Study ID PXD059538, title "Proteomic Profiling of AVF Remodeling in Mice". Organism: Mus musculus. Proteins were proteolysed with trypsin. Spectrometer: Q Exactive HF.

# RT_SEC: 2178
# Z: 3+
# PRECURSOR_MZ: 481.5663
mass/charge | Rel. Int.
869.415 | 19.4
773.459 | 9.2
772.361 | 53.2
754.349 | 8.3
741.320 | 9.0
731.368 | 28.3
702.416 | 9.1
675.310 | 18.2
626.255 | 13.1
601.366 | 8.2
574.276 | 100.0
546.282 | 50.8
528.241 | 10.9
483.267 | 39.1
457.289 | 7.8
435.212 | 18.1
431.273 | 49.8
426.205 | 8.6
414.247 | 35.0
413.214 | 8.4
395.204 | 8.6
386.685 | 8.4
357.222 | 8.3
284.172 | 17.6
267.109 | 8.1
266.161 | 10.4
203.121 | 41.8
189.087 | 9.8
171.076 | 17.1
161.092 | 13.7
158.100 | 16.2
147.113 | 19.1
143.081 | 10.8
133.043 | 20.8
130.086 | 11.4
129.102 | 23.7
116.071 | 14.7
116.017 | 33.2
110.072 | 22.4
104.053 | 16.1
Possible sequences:
1. RVTGC[Carbamidomethyl]PPFDEHK: 0.99
Modified residues: carbamidomethylation on C5; Theoretical neutral mass: 1441.6772 Da; Precursor mass error: -0.1 ppm; Bonds covered: 9 of 11; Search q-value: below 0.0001; Source protein: von Willebrand factor (Vwf, Q8CIZ8); Measured neutral mass: 1441.677 Da; Order not fixed by the main ion series: R1-T3
Fragment matches: y1 at 147.113, y2 at 284.172, y3 at 413.214, y4 at 528.241, y5 at 675.310, y6 at 772.361, y6++ at 386.685, y7 at 869.415, y7++ at 435.212, b3 at 357.222, b4 at 414.247, b5 at 574.276, y1-H2O at 129.102, y1-NH3 at 130.086, y2-H2O at 266.161, y3-H2O at 395.204, y6-H2O at 754.349, y7-H2O++ at 426.205, a5 at 546.282, int. EH at 267.109, int. PFDEH at 626.255, H immonium at 110.072, C(cam) immonium at 133.043